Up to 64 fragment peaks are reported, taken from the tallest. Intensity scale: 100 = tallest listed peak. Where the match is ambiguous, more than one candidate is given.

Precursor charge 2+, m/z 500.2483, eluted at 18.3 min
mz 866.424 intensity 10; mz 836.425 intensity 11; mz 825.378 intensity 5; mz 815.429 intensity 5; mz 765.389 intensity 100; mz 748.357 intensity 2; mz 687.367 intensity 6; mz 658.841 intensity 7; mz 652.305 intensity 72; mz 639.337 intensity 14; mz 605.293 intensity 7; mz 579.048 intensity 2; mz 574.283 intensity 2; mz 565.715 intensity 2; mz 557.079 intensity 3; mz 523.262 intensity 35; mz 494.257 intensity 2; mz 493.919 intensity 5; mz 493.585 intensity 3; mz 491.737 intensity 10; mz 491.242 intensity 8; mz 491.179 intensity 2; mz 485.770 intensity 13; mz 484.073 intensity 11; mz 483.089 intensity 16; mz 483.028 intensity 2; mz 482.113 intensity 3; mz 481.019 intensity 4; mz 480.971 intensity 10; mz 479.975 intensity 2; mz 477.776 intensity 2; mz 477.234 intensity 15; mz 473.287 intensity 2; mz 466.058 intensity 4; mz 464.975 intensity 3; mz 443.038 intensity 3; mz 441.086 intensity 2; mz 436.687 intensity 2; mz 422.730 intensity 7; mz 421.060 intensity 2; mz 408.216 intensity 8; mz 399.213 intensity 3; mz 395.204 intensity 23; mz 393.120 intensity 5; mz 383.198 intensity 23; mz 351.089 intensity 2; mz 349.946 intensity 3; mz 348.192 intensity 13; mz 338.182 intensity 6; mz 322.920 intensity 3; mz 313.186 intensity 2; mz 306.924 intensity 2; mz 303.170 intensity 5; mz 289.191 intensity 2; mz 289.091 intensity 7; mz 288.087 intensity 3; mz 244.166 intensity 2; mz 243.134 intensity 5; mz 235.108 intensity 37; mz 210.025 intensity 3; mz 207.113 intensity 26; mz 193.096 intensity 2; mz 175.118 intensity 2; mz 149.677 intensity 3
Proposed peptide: YAIEQGYR, confident
Elemental formula: C45H66N12O14 | Calculated mass: 998.4821 Da | Precursor mass error: -0.1 ppm | Backbone bonds with an ion: 7 of 7 | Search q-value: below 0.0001 | Order not fixed by the main ion series: none
Assigned peaks: 175.12 is y1 | 338.18 is y2 | 395.20 is y3 | 523.26 is y4 | 652.31 is y5 | 765.39 is y6 | 383.20 is y6^2+ | 836.43 is y7 | 235.11 is b2 | 348.19 is b3 | 477.23 is b4 | 605.29 is b5 | 825.38 is b7 | 748.36 is y6-NH3 | 207.11 is a2 | 491.24 is precursor-H2O^2+ | 491.74 is precursor-NH3^2+ | 243.13 is internal-IE

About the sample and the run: Taxonomy: Staphylococcus aureus. Digestion: trypsin. MS/MS on LTQ Orbitrap, fragmentation by CID.